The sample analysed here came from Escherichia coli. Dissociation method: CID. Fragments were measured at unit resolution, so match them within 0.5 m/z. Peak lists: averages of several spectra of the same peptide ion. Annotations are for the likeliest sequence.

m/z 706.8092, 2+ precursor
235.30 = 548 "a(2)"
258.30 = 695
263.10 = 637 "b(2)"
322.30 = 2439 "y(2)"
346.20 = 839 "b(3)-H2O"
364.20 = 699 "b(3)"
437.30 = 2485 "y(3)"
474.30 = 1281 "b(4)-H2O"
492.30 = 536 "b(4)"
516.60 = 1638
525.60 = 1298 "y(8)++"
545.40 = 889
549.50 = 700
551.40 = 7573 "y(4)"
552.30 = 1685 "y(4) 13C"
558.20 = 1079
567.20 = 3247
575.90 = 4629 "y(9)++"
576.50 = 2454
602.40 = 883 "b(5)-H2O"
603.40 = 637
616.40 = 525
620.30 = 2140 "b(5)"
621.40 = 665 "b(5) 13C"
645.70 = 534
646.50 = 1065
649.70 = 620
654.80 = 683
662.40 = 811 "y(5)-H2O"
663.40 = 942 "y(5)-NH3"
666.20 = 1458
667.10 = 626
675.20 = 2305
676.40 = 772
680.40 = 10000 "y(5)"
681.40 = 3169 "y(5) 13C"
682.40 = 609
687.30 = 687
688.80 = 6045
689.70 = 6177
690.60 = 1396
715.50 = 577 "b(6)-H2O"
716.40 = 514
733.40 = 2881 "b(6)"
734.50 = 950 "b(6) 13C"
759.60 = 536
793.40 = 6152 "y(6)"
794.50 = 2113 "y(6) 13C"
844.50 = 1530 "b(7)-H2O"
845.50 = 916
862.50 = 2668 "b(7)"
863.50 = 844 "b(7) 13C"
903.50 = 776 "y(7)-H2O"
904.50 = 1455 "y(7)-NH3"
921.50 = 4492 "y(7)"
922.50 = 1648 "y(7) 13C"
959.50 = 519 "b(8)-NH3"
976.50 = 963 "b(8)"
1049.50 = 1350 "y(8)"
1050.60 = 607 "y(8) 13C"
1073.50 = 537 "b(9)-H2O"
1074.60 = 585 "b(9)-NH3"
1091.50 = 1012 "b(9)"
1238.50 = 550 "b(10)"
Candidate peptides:
1) DFTQQLENDM(ox)R | 0.99
Chemical formula: C57H89N17O23S; Protein: Allantoate amidohydrolase (allC, P77425); Protein positions: 297-307; Organism: Escherichia coli; Order taken from the database: D1-F2